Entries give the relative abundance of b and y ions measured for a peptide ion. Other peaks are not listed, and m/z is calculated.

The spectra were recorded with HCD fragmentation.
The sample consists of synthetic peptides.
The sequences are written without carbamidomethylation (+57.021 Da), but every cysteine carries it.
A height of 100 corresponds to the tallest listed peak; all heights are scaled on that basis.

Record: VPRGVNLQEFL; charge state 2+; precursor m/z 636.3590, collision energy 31
<peaks>
(132.102, 22.02) y1
(279.170, 47.46) y2
(368.727, 5.99) b7^2+
(432.756, 20.30) b8^2+
(497.277, 23.05) b9^2+
(509.319, 9.61) b5
(623.362, 21.46) b6
(736.446, 35.35) b7
(864.505, 51.12) b8
(993.548, 100.00) b9
(1140.616, 7.96) b10
</peaks>

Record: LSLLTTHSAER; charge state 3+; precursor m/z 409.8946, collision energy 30
<peaks>
(175.119, 53.32) y1
(201.123, 70.95) b2
(300.148, 37.35) y5^2+
(314.207, 10.34) b3
(350.672, 26.88) y6^2+
(375.199, 7.34) y3
(401.196, 49.76) y7^2+
(457.738, 76.56) y8^2+
(462.231, 52.34) y4
(514.280, 33.06) y9^2+
(557.796, 44.51) y10^2+
(599.290, 49.44) y5
(700.337, 53.96) y6
(801.385, 100.00) y7
(914.469, 28.49) y8
</peaks>

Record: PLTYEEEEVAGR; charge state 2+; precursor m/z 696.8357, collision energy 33
<peaks>
(175.119, 10.32) y1
(211.144, 63.72) b2
(232.140, 6.49) y2
(303.178, 11.40) y3
(312.192, 34.77) b3
(402.246, 13.01) y4
(475.255, 4.80) b4
(531.289, 13.75) y5
(541.243, 3.13) y9^2+
(591.767, 1.28) y10^2+
(604.298, 4.29) b5
(648.309, 1.38) y11^2+
(660.331, 25.12) y6
(733.340, 1.84) b6
(789.374, 36.21) y7
(862.383, 2.50) b7
(918.416, 47.85) y8
(991.425, 1.71) b8
(1081.480, 50.49) y9
(1182.527, 100.00) y10
(1295.611, 23.85) y11
</peaks>

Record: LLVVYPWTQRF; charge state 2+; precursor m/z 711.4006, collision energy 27
<peaks>
(166.086, 53.32) y1
(227.175, 47.68) b2
(326.244, 42.09) b3
(417.716, 8.25) y6^2+
(425.312, 10.50) b4
(499.248, 9.46) y7^2+
(551.294, 5.99) y4
(588.376, 4.50) b5
(598.317, 3.69) y9^2+
(834.426, 100.00) y6
(997.489, 59.28) y7
(1096.557, 40.60) y8
(1195.626, 25.24) y9
</peaks>

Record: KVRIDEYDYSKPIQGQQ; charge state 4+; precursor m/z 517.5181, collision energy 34
<peaks>
(147.076, 100.00) y1
(228.171, 5.26) b2
(275.135, 2.05) y2
(306.695, 10.12) b5^2+
(371.216, 9.10) b6^2+
(384.272, 3.33) b3
(452.748, 12.45) b7^2+
(497.356, 1.98) b4
(498.924, 5.82) b12^3+
(510.261, 81.45) b8^2+
(536.619, 16.94) b13^3+
(573.299, 2.32) y5
(579.305, 5.79) b14^3+
(591.793, 29.98) b9^2+
(598.312, 10.89) b15^3+
(612.383, 12.29) b5
(635.309, 23.85) b10^2+
(670.352, 6.26) y6
(699.357, 11.63) b11^2+
(741.425, 13.01) b6
(747.883, 5.43) b12^2+
(804.425, 9.96) b13^2+
(868.454, 6.14) b14^2+
(896.965, 4.33) b15^2+
(904.489, 9.59) b7
(1019.516, 20.26) b8
(1182.579, 6.84) b9
(1269.611, 6.86) b10
</peaks>

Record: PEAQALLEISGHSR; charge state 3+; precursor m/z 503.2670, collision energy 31
<peaks>
(175.119, 13.07) y1
(227.103, 25.56) b2
(228.619, 5.34) y4^2+
(272.135, 15.03) y5^2+
(298.140, 11.19) b3
(328.677, 16.27) y6^2+
(393.199, 6.40) y7^2+
(399.210, 7.79) y3
(426.198, 11.81) b4
(449.741, 8.61) y8^2+
(456.231, 30.88) y4
(497.235, 45.09) b5
(541.801, 5.25) y10^2+
(543.263, 100.00) y5
(610.320, 54.74) b6
(641.349, 14.62) y12^2+
(656.347, 53.03) y6
(705.870, 5.25) y13^2+
(723.404, 20.79) b7
(785.390, 50.93) y7
(852.446, 21.57) b8
(898.474, 23.78) y8
(1011.558, 6.41) y9
(1082.595, 5.72) y10
</peaks>

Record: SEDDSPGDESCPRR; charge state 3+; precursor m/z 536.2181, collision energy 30
<peaks>
(175.119, 2.31) y1
(217.082, 22.75) b2
(332.109, 5.09) b3
(338.171, 2.19) y5^2+
(402.693, 13.05) y6^2+
(428.273, 0.80) y3
(447.136, 1.69) b4
(460.206, 1.51) y7^2+
(488.717, 5.76) y8^2+
(534.168, 1.45) b5
(537.243, 49.90) y9^2+
(580.759, 55.32) y10^2+
(638.273, 30.76) y11^2+
(675.336, 1.12) y5
(695.786, 100.00) y12^2+
(760.308, 3.32) y13^2+
(804.378, 0.82) y6
</peaks>

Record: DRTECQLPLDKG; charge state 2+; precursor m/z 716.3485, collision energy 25
<peaks>
(204.134, 23.78) y2
(272.135, 1.96) b2
(319.161, 14.83) y3
(395.661, 2.33) b6^2+
(432.245, 1.60) y4
(452.203, 7.07) b7^2+
(500.729, 3.46) b8^2+
(502.226, 5.45) b4
(529.298, 51.37) y5
(642.382, 5.07) y6
(658.835, 31.42) y11^2+
(662.256, 3.13) b5
(678.832, 6.20) b11^2+
(770.441, 1.35) y7
(790.315, 14.97) b6
(903.399, 100.00) b7
(930.471, 4.61) y8
(1000.452, 1.25) b8
(1113.536, 32.42) b9
(1160.562, 2.37) y10
(1228.563, 49.46) b10
</peaks>

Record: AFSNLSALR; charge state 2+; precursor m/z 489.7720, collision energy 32
<peaks>
(175.119, 11.96) y1
(219.113, 28.86) b2
(280.182, 0.61) y5^2+
(288.203, 4.35) y2
(306.145, 4.25) b3
(337.203, 0.28) y6^2+
(359.240, 13.85) y3
(380.719, 0.43) y7^2+
(420.188, 1.74) b4
(446.272, 57.81) y4
(454.253, 1.39) y8^2+
(533.272, 2.06) b5
(559.356, 24.76) y5
(673.399, 23.49) y6
(760.431, 100.00) y7
(907.500, 2.37) y8
</peaks>